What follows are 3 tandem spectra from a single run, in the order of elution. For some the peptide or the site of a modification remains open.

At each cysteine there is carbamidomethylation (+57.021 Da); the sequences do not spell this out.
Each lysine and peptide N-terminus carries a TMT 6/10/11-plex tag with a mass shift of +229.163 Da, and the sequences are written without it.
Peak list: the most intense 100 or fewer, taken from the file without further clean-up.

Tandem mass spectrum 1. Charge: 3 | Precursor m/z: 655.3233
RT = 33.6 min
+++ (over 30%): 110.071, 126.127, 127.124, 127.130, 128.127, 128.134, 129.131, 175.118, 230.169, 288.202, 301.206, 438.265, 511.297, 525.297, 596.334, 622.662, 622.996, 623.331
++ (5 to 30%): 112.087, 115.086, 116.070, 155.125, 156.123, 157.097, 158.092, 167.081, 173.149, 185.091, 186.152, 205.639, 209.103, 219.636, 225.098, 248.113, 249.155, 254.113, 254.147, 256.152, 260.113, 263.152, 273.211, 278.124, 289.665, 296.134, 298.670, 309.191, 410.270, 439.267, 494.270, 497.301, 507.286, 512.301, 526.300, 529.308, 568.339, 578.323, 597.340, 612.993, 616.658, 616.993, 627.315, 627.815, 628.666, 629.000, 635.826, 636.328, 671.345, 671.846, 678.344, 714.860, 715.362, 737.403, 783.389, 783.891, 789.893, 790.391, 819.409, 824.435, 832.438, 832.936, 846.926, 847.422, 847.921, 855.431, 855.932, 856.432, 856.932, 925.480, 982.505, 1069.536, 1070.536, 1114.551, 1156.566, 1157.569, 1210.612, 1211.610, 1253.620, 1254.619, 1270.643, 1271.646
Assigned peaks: 175.118 = y1, 288.202 = y2, 301.206 = b1, 438.265 = b2, 219.636 = b2^2, 525.297 = b3, 263.152 = b3^2, 596.334 = b4, 298.670 = b4^2, 678.344 = b12^2, 158.092 = y1-NH3, 511.297 = y5-H3PO4, 256.152 = y5-H3PO4^2, 296.134 = y5-H2O^2, 1270.643 = y13-H3PO4, 635.826 = y13-H3PO4^2, 671.345 = y14-H3PO4^2, 714.860 = y15-H3PO4^2, 783.389 = y16-H3PO4^2, 507.286 = b3-H2O, 254.147 = b3-H2O^2, 578.323 = b4-H2O, 289.665 = b4-H2O^2, 789.893 = b15-H3PO4^2, 273.211 = a1, 410.270 = a2, 497.301 = a3, 568.339 = a4, 622.662 = precursor-H3PO4^3, 157.097 = int(PS-CO), 167.081 = int(PS-H2O), 185.091 = int(PS), 225.098 = int(HS), 110.071 = Imm-H, 112.087 = Imm-R-NH3, 230.169 = whole tag, 126.127 = reporter, 127.124 = reporter, 127.130 = reporter, 128.127 = reporter, 128.134 = reporter, 129.131 = reporter, 439.267 = b2 isotope, 512.301 = y5-H3PO4 isotope, 526.300 = b3 isotope, 597.340 = b4 isotope, 622.996 = precursor-H3PO4^3 isotope, 623.331 = precursor-H3PO4^3 2nd isotope, 636.328 = y13-H3PO4^2 isotope, 671.846 = y14-H3PO4^2 isotope, 715.362 = y15-H3PO4^2 isotope, 783.891 = y16-H3PO4^2 isotope, 790.391 = b15-H3PO4^2 isotope, 1271.646 = y13-H3PO4 isotope
Best candidate: AHSAPSSGTSSRPGS[Phospho]IR [0.90] or AHSAPS[Phospho]SGTSSRPGSIR [0.05]
Too few site-determining ions to place the modification firmly.

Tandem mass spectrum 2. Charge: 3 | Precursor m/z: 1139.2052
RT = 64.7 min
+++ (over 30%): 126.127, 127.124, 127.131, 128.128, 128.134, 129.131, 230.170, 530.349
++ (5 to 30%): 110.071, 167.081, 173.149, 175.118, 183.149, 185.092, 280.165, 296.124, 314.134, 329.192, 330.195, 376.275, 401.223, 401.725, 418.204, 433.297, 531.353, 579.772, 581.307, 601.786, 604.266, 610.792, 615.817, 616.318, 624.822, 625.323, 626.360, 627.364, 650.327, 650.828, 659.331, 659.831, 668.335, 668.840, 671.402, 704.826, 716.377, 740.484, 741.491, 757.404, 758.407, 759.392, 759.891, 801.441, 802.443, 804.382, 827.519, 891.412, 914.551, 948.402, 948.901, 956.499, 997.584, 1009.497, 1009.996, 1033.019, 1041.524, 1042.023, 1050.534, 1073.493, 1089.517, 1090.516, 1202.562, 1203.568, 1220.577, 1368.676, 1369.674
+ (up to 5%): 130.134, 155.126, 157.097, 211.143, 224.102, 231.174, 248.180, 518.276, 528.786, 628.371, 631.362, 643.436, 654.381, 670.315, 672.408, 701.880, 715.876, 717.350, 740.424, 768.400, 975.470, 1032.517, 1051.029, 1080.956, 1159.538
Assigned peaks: 418.204 = y3, 604.266 = y5, 717.350 = y6, 804.382 = y7, 891.412 = y8, 1089.517 = y10, 801.441 = b5, 401.223 = b5^2, 581.307 = b9^2, 624.822 = b10^2, 668.335 = b11^2, 768.400 = b13^2, 975.470 = b17^2, 579.772 = y11-H3PO4^2, 1368.676 = y13-H3PO4, 956.499 = b7-NH3, 528.786 = b8-H2O^2, 615.817 = b10-H2O^2, 659.331 = b11-H2O^2, 715.876 = b12-H2O^2, 759.392 = b13-H2O^2, 296.124 = int(PSE-H2O), 314.134 = int(PSE), 230.170 = whole tag, 126.127 = reporter, 127.124 = reporter, 127.131 = reporter, 128.128 = reporter, 128.134 = reporter, 129.131 = reporter, 130.134 = reporter, 231.174 = whole tag isotope, 401.725 = b5^2 isotope, 616.318 = b10-H2O^2 isotope, 625.323 = b10^2 isotope, 659.831 = b11-H2O^2 isotope, 668.840 = b11^2 isotope, 716.377 = b12-H2O^2 isotope, 759.891 = b13-H2O^2 isotope, 802.443 = b5 isotope, 1090.516 = y10 isotope, 1369.674 = y13-H3PO4 isotope
Best candidate: RNSVDTATSSSLSTPSEPLS[Phospho]PTSSLGEERN [0.70] or RNSVDTAT[Phospho]SSSLSTPSEPLSPTSSLGEERN [0.15] or RNSVDTATSSS[Phospho]LSTPSEPLSPTSSLGEERN [0.05]
Too few site-determining ions to place the modification firmly.

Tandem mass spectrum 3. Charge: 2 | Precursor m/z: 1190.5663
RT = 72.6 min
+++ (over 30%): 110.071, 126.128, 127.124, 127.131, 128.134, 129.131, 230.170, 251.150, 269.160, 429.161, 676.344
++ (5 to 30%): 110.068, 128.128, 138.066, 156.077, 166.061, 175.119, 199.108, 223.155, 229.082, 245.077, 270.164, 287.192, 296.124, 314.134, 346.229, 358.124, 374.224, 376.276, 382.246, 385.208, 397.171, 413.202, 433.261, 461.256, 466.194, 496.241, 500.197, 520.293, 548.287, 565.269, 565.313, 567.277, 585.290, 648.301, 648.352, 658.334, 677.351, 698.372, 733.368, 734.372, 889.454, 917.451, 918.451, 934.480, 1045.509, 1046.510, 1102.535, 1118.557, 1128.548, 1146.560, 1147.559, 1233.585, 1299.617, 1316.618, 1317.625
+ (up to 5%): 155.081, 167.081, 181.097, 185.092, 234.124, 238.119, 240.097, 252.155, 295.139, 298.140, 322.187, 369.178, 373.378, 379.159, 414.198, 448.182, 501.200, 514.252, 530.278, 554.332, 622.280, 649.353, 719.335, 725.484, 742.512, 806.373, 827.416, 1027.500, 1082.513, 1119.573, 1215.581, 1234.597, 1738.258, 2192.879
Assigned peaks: 269.160 = y2, 382.246 = y3, 554.332 = y5, 287.192 = b1, 374.224 = b2, 461.256 = b3, 548.287 = b4, 676.344 = b5, 733.368 = b6, 917.451 = b8, 1045.509 = b9, 1146.560 = b10, 1233.585 = b11, 251.150 = y2-H2O, 565.269 = y10-H2O^2, 530.278 = b4-H2O, 658.334 = b5-H2O, 1027.500 = b9-H2O, 1128.548 = b10-H2O, 1215.581 = b11-H2O, 1316.618 = b12-H3PO4, 346.229 = a2, 433.261 = a3, 520.293 = a4, 648.352 = a5, 889.454 = a8, 1118.557 = a10, 155.081 = int(GP), 167.081 = int(PS-H2O), 181.097 = int(PT-H2O), 185.092 = int(PS), 199.108 = int(PT), 296.124 = int(PTD-H2O), 314.134 = int(PTD), 322.187 = int(AIH), 413.202 = int(PTDV), 414.198 = int(PSQT), 514.252 = int(PTDVT), 585.290 = int(PTDVTA), 110.071 = Imm-H, 230.170 = whole tag, 126.128 = reporter, 127.124 = reporter, 127.131 = reporter, 128.128 = reporter, 128.134 = reporter, 129.131 = reporter, 252.155 = y2-H2O isotope, 270.164 = y2 isotope, 649.353 = a5 isotope, 677.351 = b5 isotope, 734.372 = b6 isotope, 918.451 = b8 isotope, 1046.510 = b9 isotope, 1147.559 = b10 isotope, 1234.597 = b11 isotope, 1317.625 = b12-H3PO4 isotope
Best candidate: GSSSQGPSQTST[Phospho]PTDVTAIHL [0.60] or GSSSQGPSQTSTPT[Phospho]DVTAIHL [0.35]
Too few site-determining ions to place the modification firmly.

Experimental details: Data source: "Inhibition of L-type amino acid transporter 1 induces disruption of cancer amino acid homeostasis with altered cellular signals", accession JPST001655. Species: Homo sapiens. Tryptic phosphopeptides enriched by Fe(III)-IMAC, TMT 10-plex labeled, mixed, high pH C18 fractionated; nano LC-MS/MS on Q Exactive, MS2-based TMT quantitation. Sample details: material: biliary tract cancer cells; strain: KKU-100; time: 15 min; extract: Fe(III)-IMAC phosphopeptide enrichment. Proteolysis: trypsin. The instrument in this experiment was Q Exactive.